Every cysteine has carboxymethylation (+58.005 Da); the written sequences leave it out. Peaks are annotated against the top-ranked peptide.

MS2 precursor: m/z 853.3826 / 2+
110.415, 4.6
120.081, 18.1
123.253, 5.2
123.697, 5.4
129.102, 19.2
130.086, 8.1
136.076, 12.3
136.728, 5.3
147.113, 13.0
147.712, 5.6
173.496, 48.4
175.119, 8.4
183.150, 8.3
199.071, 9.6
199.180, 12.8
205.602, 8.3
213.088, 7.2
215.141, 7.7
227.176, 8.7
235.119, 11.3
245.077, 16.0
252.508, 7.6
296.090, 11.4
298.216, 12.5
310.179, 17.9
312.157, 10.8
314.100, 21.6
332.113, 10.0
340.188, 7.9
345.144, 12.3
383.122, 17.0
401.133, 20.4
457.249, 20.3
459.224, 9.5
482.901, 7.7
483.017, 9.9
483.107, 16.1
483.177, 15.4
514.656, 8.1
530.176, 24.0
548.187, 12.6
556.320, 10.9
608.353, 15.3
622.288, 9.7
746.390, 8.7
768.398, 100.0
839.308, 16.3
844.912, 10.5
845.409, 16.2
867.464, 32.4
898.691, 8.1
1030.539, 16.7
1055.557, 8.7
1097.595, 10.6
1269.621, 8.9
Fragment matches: 768.398 = y6, 867.464 = y7, 530.176 = b5-H2O, 314.100 = b3-H2O, 401.133 = b4-H2O, 457.249 = y3, 129.102 = y1-H2O, 120.081 = immonium F, 310.179 = y2, 1030.539 = y8, 839.308 = b7, 245.077 = b2, 147.113 = y1, 548.187 = b5, 136.076 = immonium Y, 345.144 = int SEQ, 556.320 = y4, 312.157 = int VPD, 332.113 = b3, 622.288 = int PDVFY, 459.224 = int PDVF, 1269.621 = y10-H2O, 130.086 = y1-NH3, 213.088 = int PD
Possible sequences:
1. [Formyl]-ESSSEQYVPDVFYK (leaning, 80%)
Neutral mass: 1704.751 Da

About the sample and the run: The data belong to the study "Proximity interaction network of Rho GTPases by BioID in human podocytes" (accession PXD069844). Organism of origin: Homo sapiens. Recorded for this sample: material: immortalized podocytes, streptavidin pulldown; treatment: BioID bait Cdc42; genotype: wild type. Proteins were cut into peptides with trypsin. Recorded on Orbitrap Fusion.